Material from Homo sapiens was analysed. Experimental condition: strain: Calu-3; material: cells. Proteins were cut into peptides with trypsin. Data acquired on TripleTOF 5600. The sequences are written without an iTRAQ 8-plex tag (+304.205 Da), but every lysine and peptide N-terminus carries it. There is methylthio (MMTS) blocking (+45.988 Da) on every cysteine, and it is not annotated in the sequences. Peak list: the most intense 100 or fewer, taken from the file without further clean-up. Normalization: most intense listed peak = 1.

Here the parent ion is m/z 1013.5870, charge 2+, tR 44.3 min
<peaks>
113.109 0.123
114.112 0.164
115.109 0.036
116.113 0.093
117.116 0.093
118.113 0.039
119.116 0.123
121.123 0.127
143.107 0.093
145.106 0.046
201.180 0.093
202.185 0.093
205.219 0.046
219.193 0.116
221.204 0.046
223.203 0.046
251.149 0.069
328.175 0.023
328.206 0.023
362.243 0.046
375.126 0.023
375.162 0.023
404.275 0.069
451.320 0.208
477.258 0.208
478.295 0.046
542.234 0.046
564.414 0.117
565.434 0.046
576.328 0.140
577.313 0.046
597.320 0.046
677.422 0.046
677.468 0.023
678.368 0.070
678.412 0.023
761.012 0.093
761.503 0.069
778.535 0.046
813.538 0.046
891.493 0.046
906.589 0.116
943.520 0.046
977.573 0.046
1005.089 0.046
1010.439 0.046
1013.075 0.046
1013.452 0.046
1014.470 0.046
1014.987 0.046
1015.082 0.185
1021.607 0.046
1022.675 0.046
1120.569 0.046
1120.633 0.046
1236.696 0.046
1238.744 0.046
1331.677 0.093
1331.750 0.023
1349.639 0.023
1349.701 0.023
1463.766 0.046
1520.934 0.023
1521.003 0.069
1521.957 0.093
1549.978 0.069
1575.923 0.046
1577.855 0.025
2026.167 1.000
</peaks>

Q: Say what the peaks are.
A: 451.320 is y1 +K; 564.414 is y2 +L; 778.535 is y4 +TI; 906.589 is y6 +GA; 1021.607 is y7 +D; 1236.696 is y9 +TN; 477.258 is b2 +GD; 576.328 is b3 +V; 891.493 is b6 +TIT; 1120.569 is b8 +ND; 1349.701 is b11 +GAT; 761.503 is y4-NH3; 1331.677 is b11-H2O; 1005.089 is precursor-NH3++; 2026.167 is precursor; 113.109 is reporter; 114.112 is reporter; 115.109 is reporter; 116.113 is reporter; 117.116 is reporter; 118.113 is reporter; 119.116 is reporter

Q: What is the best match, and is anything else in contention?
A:
#1 GDVTITNDGATILK (99%)

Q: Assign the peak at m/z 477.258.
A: Ion: b2. m/z: 477.258. Corresponds to the first 2 residues (GD), charge 1+.